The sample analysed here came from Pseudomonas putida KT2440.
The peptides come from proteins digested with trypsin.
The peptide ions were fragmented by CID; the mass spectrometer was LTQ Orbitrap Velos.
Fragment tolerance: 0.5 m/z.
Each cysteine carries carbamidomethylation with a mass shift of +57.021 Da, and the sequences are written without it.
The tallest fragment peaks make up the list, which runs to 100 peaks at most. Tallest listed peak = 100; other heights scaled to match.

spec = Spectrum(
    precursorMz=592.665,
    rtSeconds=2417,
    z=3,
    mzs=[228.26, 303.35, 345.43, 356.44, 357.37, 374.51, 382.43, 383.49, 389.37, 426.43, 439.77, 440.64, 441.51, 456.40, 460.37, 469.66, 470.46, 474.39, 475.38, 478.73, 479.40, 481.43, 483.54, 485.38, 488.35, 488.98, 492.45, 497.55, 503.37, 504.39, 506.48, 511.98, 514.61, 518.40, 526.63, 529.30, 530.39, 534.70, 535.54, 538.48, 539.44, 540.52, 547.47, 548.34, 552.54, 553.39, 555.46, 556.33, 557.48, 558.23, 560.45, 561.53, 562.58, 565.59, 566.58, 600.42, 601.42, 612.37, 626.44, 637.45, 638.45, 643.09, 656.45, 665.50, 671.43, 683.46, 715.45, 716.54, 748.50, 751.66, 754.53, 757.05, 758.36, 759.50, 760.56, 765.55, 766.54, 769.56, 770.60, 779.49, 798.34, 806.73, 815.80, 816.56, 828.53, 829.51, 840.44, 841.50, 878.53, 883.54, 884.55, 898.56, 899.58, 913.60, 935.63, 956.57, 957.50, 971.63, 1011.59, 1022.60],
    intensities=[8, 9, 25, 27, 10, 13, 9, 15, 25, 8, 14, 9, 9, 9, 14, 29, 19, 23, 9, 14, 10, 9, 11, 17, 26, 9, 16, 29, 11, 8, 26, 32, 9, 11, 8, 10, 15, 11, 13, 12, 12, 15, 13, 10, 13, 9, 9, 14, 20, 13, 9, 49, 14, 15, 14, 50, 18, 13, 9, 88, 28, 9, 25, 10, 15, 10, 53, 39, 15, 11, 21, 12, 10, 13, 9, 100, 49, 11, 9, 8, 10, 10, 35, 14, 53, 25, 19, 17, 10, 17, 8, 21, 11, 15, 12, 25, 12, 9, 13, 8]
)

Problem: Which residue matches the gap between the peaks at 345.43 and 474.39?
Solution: The gap equals 128.96 and corresponds to glutamate (E), which has a residue mass of 129.04.

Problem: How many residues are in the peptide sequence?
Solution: Length: 17 residues.

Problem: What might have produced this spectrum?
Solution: KPGVVTTASGLQYEVVK (0.99)

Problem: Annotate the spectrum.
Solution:
228.26  y2-H2O
345.43  y3
382.43  b4
456.40  y4-H2O
474.39  y4
475.38  y4+i
481.43  b5
506.48  b11²⁺
511.98  y9²⁺
547.47  y10²⁺
561.53  b12-H2O²⁺
637.45  y5
638.45  y5+i
665.50  b7-H2O
683.46  b7
748.50  y6-NH3
754.53  b8
765.55  y6
766.54  y6+i
815.80  b16²⁺
878.53  y7
898.56  b10
899.58  b10+i
935.63  y8
1011.59  b11
1022.60  y9

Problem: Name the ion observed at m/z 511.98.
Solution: The peak at m/z 511.98 is the ion y9²⁺, which here means the last 9 residues (SGLQYEVVK), charge 2+.